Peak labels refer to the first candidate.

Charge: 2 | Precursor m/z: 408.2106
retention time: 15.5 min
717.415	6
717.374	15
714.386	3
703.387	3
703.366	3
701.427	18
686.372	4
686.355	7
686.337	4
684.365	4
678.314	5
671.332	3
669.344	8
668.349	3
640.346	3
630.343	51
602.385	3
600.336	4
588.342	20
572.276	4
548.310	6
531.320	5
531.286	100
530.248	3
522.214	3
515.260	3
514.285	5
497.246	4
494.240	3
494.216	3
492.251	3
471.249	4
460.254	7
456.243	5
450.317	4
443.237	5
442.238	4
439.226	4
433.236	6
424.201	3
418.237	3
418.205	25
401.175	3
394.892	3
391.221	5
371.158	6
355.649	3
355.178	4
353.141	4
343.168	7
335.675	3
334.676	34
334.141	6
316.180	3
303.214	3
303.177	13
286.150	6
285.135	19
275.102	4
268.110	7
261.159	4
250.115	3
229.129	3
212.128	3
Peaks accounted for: 229.129 is y2-NH3, 285.135 is b2, 286.150 is y3-NH3, 303.177 is y3, 334.676 is y6++, 401.175 is y4-NH3, 418.205 is y4, 531.286 is y5, 668.349 is y6
ID: FHLDGAR (99%)
Modifications: none; Elemental formula: C36H54N12O10; Mass error: -2.4 ppm; Intensity explained: 39%; Bond coverage: 4 of 6; Neutral mass: 814.407 Da; Residues the ladder does not order: G5-R7

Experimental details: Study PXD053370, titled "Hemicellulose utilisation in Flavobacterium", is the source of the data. Species sampled: Flavobacterium sp. F52. Sample conditions: material: whole cells; medium: minimal A medium with glucose. Digestion: trypsin. Mass spectrometer used: Orbitrap Fusion.